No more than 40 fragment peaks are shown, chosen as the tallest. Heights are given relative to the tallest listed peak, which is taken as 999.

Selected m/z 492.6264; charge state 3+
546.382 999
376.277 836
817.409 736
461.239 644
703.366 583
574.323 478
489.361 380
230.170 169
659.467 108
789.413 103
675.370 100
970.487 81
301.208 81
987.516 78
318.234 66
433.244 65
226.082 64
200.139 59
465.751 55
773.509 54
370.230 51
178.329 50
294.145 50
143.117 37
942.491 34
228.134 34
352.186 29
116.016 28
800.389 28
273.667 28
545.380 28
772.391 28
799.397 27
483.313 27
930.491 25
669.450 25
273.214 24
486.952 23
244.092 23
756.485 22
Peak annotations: y1 +K[+229.1629] (376.277), y2 +L (489.361), y3 +G (546.382), y4 +L (659.467), y5 +N (773.509), b1 +[+229.1629]-A (301.208), b2 +C[+57.0215] (461.239), b3 +L (574.323), b4 +E (703.366), b5 +N (817.409), b6 +L (930.491), b7 +G (987.516), y5-NH3 (756.485), b5-H2O (799.397), b5-NH3 (800.389), b7-NH3 (970.487), a1 (273.214), a2 (433.244), a4 (675.370), a5 (789.413), parent-NH3(3+) (486.952), internal-NL-CO (200.139), internal-EN-H2O (226.082), internal-NL (228.134), internal-EN (244.092), intact tag (230.170)
Leading candidate: [+229.1629]-AC[+57.0215]LENLGLK[+229.1629]
Estimated confidence: firm, 99%
Modifications: a TMT 6/10/11-plex tag on the N-terminus, carbamidomethylation on C2 and a TMT 6/10/11-plex tag on K9 | Chemical formula: C59[13C]8H116N14[15N]2O18S | Calculated mass: 1474.8583 Da | Precursor error: -0.6 ppm | Bonds covered: 8 of 8 | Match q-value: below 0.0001 | Protein's organism: Homo sapiens

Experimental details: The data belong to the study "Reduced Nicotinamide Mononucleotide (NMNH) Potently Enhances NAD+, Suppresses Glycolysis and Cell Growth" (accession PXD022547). This one is from Homo sapiens. Sample details: material: cultured cells. Protease for the digest: trypsin. Spectra were acquired by HCD fragmentation; the instrument was Orbitrap Fusion Lumos.